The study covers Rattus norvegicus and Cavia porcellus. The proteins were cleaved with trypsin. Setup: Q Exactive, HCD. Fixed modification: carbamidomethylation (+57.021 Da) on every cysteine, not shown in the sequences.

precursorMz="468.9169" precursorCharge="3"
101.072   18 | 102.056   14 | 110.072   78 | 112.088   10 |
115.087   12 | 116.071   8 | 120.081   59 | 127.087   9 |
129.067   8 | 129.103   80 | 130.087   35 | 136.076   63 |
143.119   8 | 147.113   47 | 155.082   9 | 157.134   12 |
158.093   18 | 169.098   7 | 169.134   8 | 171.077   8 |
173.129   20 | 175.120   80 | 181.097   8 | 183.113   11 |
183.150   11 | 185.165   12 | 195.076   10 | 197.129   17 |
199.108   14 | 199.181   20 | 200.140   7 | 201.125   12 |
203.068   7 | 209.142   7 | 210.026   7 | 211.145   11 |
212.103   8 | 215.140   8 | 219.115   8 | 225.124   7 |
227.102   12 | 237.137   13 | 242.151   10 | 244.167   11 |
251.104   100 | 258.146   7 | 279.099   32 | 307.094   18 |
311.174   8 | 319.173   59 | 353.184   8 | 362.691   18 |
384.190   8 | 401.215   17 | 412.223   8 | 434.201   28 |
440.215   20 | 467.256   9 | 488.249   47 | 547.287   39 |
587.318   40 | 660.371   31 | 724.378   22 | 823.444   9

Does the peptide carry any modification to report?
No reportable modification.

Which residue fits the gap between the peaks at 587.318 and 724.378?
With a residue mass of 137.059, histidine (H) matches the gap of 137.060.

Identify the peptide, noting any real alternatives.
- NPELQVHVSPER (firm, 99%)

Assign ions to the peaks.
101.072 [immonium Q], 102.056 [immonium E], 110.072 [immonium H], 112.088 [immonium R-NH3], 158.093 [y1-NH3], 175.120 [y1], 195.076 [b2-NH3], 212.103 [b2], 362.691 [y6++], 384.190 [y3-NH3], 401.215 [y3], 412.223 [y7++], 488.249 [y4], 587.318 [y5], 724.378 [y6], 823.444 [y7]
Apparently also in the isolation window: DYLIDGSR/2 at m/z 469.74, with 279.099 [b2], 319.173 [y3], 434.201 [y4], 547.287 [y5], 660.371 [y6]